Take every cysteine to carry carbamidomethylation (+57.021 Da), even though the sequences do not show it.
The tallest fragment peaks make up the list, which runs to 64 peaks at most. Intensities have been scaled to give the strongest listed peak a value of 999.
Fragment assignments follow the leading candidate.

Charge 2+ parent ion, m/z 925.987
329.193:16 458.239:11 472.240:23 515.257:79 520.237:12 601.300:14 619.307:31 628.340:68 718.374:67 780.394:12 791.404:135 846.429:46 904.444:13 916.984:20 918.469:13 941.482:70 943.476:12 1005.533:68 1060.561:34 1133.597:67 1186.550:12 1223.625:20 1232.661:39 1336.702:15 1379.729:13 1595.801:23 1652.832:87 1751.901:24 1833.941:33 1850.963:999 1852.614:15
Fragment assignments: 329.193 y3 | 458.239 y4 | 472.240 b5 | 515.257 y5 | 601.300 b6-H2O | 619.307 b6 | 628.340 y6 | 718.374 b7 | 791.404 y7 | 846.429 b8 | 916.984 precursor-H2O++ | 1005.533 y8 | 1060.561 b9 | 1133.597 y9 | 1223.625 b10 | 1232.661 y10 | 1336.702 b11 | 1379.729 y11 | 1595.801 y13 | 1652.832 y14 | 1751.901 y15 | 1850.963 precursor
Possible identities:
#1 VVGSEFVQK[+86.0368]YLGEGPR 90%
Bond coverage: 12 of 15
From protein: 26S proteasome regulatory subunit 6B (Psmc4, P54775)
Location: 230-245
Taxon: Mus musculus
Residues the ladder does not order: S4-E5, G14-R16

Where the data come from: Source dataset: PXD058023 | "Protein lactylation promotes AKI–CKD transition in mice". The sample material stems from Mus musculus. The sample: material: kidney. Proteins were subjected to digestion with trypsin. Measured on timsTOF Pro. Fragment m/z values are singly charged equivalents where a charge could be assigned, and as recorded otherwise.